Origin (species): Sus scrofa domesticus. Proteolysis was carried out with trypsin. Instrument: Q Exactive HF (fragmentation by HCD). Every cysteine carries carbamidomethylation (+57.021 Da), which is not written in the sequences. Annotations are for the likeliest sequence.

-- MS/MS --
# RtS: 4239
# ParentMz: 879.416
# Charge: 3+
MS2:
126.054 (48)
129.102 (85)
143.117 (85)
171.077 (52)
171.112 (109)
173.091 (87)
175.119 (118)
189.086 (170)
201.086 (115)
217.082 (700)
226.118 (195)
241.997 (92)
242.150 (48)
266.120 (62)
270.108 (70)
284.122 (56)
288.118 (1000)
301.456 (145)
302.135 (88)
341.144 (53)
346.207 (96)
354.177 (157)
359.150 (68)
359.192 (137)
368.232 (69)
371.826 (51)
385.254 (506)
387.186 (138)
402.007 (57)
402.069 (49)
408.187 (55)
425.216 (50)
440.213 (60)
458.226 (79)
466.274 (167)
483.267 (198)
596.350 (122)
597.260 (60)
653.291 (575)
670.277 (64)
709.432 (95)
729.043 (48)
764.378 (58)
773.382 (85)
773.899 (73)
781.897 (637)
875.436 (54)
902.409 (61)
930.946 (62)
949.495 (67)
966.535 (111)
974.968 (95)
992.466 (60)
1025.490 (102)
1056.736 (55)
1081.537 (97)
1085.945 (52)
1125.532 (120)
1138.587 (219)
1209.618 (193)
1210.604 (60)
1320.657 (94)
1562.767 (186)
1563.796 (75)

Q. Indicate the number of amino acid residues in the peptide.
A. Peptide length = 25 residues.

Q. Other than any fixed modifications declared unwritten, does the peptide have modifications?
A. Negative.

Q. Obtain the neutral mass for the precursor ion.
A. The expression (m/z − 1.00728) × 3 evaluates to 2635.226 Da.

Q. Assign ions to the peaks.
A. 346.207 is y3 +QAK, 483.267 is y4 +H, 596.350 is y5 +L, 709.432 is y6 +L, 966.535 is y8 +QE, 1138.587 is y10 +GD, 1209.618 is y11 +A, 781.897 is y14++ +PQQ, 974.968 is y18++, 1025.490 is y19++ +T, 1125.532 is y21++ +AE, 217.082 is b2 +SE, 288.118 is b3 +A, 387.186 is b4 +V, 458.226 is b5 +A, 129.102 is y1-H2O, 1320.657 is y12-NH3, 773.382 is y14-NH3++, 930.946 is y17-NH3++, 270.108 is b3-H2O, 440.213 is b5-H2O, 189.086 is a2, 359.192 is a4, 143.117 is AV-CO internal, 171.112 is AV internal, 173.091 is TA internal, 201.086 is EA internal, 226.118 is PQ internal, 242.150 is AVA internal, 284.122 is GEP internal, 302.135 is AET internal, 354.177 is PQQ internal, 425.216 is PQQA internal, 597.260 is PQQAGD internal

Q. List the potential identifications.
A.
- SEAVAETAEGEPQQAGDQELLHQAK (prob. 99%)

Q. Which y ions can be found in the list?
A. y3, y4, y5, y6, y8, y10, y11, y14, y18, y19 and y21.